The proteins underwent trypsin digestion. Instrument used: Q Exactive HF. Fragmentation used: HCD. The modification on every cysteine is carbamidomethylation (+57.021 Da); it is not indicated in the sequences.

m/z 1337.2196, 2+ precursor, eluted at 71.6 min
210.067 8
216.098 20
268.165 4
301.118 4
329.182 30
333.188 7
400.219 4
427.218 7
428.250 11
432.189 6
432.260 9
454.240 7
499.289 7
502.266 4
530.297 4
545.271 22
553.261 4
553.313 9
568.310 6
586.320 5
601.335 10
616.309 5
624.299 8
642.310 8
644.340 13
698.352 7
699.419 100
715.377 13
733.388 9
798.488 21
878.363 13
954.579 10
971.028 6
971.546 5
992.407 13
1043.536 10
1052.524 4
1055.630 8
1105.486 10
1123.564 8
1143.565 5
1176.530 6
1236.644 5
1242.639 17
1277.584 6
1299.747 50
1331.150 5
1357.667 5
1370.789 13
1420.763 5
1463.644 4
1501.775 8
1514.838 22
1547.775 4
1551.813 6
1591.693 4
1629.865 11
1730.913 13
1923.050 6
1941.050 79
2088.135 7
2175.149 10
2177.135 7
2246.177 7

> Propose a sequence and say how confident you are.
* TNLVASFPITDGSAPFTGVVPGLWVK: 99%

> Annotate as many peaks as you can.
432.260 is y3, 699.419 is y6, 798.488 is y7, 954.579 is y9, 1055.630 is y10, 1299.747 is y12, 1370.789 is y13, 1514.838 is y15, 1629.865 is y16, 1730.913 is y17, 1941.050 is y19, 971.028 is y19^2+, 2088.135 is y20, 2175.149 is y21, 2246.177 is y22, 216.098 is b2, 329.182 is b3, 428.250 is b4, 499.289 is b5, 586.320 is b6, 733.388 is b7, 1923.050 is y19-H2O, 568.310 is b6-H2O, 715.377 is b7-H2O, 1357.667 is b14-NH3, 268.165 is internal PGL, 427.218 is internal PITD, 502.266 is internal PFTGV, 553.313 is internal PGLWV, 601.335 is internal PFTGVV

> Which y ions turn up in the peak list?
y3, y6, y7, y9, y10, y12, y13, y15, y16, y17, y19, y20, y21 and y22.

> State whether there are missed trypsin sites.
No site was missed.

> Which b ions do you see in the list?
b2, b3, b4, b5, b6 and b7.

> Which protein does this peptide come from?
Sll1268 protein (sll1268, P73549), residues 206 to 231.